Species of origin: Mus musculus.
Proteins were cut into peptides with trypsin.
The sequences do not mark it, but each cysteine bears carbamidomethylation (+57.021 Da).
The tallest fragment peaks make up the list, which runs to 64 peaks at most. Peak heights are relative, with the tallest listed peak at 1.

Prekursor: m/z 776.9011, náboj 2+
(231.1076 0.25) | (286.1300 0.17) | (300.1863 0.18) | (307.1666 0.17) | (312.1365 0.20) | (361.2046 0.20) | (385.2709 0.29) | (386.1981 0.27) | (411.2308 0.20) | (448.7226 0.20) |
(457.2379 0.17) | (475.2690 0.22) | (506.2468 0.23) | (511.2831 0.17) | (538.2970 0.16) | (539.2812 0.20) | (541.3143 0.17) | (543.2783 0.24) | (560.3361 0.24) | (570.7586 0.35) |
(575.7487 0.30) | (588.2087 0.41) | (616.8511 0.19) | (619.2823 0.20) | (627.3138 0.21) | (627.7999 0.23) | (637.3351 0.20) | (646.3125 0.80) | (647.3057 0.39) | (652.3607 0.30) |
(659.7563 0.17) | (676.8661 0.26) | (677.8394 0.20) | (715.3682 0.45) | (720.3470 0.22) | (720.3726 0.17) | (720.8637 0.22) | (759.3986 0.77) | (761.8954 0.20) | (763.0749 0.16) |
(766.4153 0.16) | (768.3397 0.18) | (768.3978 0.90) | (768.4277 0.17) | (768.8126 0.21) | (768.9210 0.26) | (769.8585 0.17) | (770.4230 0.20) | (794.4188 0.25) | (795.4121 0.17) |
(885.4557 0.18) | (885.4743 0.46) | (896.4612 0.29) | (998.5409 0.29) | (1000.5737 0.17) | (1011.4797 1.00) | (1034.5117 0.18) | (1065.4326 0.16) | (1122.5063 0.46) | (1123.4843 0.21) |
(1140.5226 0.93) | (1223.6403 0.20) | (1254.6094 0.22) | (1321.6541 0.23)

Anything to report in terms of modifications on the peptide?
Yes. Modification list: deamidation on N6.

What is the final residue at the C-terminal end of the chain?
The residue is arginine (R).

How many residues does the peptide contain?
It has 14 residues.

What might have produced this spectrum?
1. LSVIEN(+0.98)HLGDLEGR | 0.99

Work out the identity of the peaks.
300.1863 [b3], 457.2379 [y4-NH3], 506.2468 [y9^2], 570.7586 [y10^2], 627.3138 [y11^2], 646.3125 [y6], 720.3726 [y13^2], 759.3986 [y7], 768.3978 [parent-NH3^2], 794.4188 [b7], 896.4612 [y8], 1011.4797 [y9], 1122.5063 [y10-H2O], 1123.4843 [y10-NH3], 1140.5226 [y10], 1321.6541 [b12]

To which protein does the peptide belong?
Cilia- and flagella-associated protein 91 (Cfap91, Q8BRC6), residues 560 to 573.